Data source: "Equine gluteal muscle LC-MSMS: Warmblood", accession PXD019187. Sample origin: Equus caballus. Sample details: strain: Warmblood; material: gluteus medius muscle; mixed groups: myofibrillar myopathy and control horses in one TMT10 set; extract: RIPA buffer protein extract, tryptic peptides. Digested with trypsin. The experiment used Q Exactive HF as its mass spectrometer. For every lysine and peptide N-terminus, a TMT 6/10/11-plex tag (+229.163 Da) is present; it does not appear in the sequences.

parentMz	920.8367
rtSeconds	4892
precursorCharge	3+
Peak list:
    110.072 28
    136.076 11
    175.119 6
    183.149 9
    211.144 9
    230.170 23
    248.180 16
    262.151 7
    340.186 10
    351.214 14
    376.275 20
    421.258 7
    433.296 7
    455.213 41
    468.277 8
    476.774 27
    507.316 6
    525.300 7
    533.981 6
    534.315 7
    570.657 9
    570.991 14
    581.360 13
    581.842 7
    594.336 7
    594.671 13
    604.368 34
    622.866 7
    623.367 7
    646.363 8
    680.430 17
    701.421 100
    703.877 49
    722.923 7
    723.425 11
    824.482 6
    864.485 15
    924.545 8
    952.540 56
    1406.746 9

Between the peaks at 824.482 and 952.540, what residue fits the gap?
That is a gap of 128.058, so it matches glutamine (Q) (residue mass 128.059).

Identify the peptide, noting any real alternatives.
THLVSGQPLEDIITYYPPMK
Match confidence: 99%

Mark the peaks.
immonium H = 110.072, immonium Y = 136.076, internal PL-28 = 183.149, internal PL = 211.144, tag ion = 230.170, internal PLE = 340.186, y4^2 = 351.214, y1 = 376.275, internal PLED = 455.213, b2 = 468.277, b7^2 = 476.774, y2 = 507.316, b8^2 = 525.300, b3 = 581.360, b9^2 = 581.842, y3 = 604.368, b10^2 = 646.363, b4 = 680.430, y4 = 701.421, b11^2 = 703.877, b6 = 824.482, y5 = 864.485, a7 = 924.545, b7 = 952.540, b11 = 1406.746

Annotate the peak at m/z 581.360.
m/z 581.360 is assigned as b3, that is, the first 3 residues (THL), charge 1+.